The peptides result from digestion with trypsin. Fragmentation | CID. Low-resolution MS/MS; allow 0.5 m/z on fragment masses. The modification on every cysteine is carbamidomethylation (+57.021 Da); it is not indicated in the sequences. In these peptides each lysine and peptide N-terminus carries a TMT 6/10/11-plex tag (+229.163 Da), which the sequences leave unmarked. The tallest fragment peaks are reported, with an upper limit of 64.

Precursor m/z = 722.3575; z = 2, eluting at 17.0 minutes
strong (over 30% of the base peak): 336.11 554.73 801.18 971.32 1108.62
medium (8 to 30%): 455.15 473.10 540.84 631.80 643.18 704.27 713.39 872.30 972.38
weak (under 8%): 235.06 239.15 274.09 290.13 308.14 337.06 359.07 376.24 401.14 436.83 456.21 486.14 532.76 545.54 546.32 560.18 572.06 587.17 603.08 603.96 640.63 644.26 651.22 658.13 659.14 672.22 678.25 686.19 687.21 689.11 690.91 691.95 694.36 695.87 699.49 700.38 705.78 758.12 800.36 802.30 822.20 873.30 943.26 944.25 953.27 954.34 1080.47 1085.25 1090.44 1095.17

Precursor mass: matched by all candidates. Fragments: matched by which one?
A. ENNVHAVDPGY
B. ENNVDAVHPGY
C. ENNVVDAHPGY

Which one? B, ENNVDAVHPGY. Count the b and y ions that match: 14 for A, 18 for B and 15 for C.

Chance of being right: 0.99
Ions assigned: y3 (336.11), b2-H2O (455.15), y4 or b2 (473.10), y9++ (486.14), b8++ (554.73), b3 (587.17), b10++ (631.80), y6 (643.18), y6 M+1 (644.26), b4 (686.19), b4 M+1 (687.21), parent-H2O++ (713.39), b5 (801.18), b5 M+1 (802.30), b6 (872.30), b6 M+1 (873.30), y9 (971.32), y9 M+1 (972.38), a8 (1080.47), b8 (1108.62)